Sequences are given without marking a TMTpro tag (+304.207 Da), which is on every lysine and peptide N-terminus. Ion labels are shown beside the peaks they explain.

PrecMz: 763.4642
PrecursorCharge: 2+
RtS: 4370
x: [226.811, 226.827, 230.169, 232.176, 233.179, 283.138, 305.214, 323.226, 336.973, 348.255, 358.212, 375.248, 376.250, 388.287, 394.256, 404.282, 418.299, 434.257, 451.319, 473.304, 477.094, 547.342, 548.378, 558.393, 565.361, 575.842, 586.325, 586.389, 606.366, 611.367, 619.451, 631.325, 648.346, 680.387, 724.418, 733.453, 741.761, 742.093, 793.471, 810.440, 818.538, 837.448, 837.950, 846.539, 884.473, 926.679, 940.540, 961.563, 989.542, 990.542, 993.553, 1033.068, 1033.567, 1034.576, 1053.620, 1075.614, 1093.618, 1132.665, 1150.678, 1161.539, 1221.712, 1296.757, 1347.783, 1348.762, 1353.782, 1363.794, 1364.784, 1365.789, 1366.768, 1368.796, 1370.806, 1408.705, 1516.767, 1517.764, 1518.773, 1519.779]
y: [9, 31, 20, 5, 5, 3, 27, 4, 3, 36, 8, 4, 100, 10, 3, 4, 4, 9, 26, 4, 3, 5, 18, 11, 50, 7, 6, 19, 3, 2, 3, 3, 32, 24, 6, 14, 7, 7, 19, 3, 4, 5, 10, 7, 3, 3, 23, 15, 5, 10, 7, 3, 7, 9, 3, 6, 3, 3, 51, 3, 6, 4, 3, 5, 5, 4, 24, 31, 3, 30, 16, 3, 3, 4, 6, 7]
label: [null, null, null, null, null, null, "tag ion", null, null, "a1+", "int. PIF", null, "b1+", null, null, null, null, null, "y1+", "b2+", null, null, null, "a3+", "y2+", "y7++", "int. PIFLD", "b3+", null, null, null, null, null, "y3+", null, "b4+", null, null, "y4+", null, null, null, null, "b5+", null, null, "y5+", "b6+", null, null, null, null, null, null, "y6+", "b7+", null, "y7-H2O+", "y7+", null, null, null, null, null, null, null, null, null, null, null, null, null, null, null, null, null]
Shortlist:
  APIFLDNK (prob. 0.99)
Chemical formula: C59[13C]14H118N12[15N]4O18
Calculated mass: 1524.9161 Da
Mass error: -1.5 ppm
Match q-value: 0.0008
Source protein: Orotidine 5'-phosphate decarboxylase (pyrF, Q6MIZ8)
Species: Bdellovibrio bacteriovorus
Order not fixed by the main ion series: none

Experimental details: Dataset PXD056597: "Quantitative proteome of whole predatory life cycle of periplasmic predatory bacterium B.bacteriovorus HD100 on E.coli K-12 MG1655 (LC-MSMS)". Species: Bdellovibrio bacteriovorus HD100. Sample details: strain: HD100 and K-12 MG1655; material: cell pellet; genotype: wild type; medium: Ca/HEPES buffer. The protease here was trypsin. Run on Orbitrap Fusion Lumos.